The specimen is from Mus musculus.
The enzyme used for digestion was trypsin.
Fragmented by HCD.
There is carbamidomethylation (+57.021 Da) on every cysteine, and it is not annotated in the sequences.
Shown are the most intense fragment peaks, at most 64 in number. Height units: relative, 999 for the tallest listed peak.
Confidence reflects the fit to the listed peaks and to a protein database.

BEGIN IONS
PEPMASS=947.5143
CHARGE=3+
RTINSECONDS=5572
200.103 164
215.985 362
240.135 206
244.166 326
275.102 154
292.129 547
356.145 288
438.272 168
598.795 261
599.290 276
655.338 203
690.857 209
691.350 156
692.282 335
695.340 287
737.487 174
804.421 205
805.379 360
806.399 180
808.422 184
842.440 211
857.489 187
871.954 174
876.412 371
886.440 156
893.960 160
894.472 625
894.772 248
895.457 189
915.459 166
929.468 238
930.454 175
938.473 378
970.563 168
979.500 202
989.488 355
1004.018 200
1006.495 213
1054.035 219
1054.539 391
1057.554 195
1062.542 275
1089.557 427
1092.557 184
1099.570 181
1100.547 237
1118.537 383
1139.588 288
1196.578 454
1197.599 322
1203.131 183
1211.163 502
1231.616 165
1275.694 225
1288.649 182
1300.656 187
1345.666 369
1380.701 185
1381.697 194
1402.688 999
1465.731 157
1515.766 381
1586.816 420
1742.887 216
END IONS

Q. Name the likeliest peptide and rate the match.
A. YQKPVVAAIQGVALGGGLELALGCHYR
Probability correct: 0.99

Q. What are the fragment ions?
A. 275.102 -> b2-NH3, 292.129 -> b2, 438.272 -> PVVAA internal, 692.282 -> y5, 805.379 -> y6, 857.489 -> b8, 871.954 -> y17^2+, 876.412 -> y7, 970.563 -> b9, 989.488 -> y8, 1054.539 -> y21-H2O^2+, 1100.547 -> y9-H2O, 1118.537 -> y9, 1211.163 -> y24^2+, 1231.616 -> y10, 1288.649 -> y11, 1345.666 -> y12, 1402.688 -> y13, 1515.766 -> y14, 1586.816 -> y15, 1742.887 -> y17

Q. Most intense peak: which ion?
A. The peak at m/z 1402.688 belongs to y13, i.e. the last 13 residues (GGGLELALGCHYR), charge 1+.

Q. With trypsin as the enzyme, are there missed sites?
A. There are none.